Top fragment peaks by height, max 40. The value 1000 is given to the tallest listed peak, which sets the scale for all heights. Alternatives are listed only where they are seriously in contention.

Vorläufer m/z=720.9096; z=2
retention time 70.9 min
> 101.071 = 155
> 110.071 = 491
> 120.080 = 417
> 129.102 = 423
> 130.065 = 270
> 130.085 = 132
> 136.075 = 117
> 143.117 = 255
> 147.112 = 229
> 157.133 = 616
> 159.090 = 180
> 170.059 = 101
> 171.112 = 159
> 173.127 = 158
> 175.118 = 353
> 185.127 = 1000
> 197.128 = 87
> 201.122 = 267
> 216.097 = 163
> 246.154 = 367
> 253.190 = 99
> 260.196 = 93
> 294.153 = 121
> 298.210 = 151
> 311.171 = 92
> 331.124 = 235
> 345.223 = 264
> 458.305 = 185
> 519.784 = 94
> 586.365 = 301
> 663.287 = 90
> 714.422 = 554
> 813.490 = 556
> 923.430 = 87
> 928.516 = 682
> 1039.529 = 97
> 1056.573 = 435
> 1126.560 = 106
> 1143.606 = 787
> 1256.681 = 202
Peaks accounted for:
185.13	b2
1143.61	y10
928.52	y8
157.13	a2
813.49	y7
714.42	y6
1056.57	y9
246.15	y2
175.12	y1
586.37	y5
201.12	LS internal
345.22	y3
143.12	VA-CO internal
331.12	SQD internal
1256.68	y11
458.31	y4
216.10	SQ internal
171.11	VA internal
173.13	LS-CO internal
101.07	imm(Q)
298.21	b3
519.78	y9-H2O²⁺
Interpretation: LALSQDVQQLVAR
Posterior probability: 99%
Intensity explained: 71%
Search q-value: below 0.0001
Source protein: Alpha-1,4-glucan:maltose-1-phosphate maltosyltransferase (glgE, A0A0K2GI06)
Protein positions: 161-173
Observed mass: 1439.805 Da

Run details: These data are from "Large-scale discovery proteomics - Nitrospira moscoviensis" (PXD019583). The sample analysed here came from Nitrospira moscoviensis. Proteins were proteolysed with trypsin. Spectra were acquired on Q Exactive.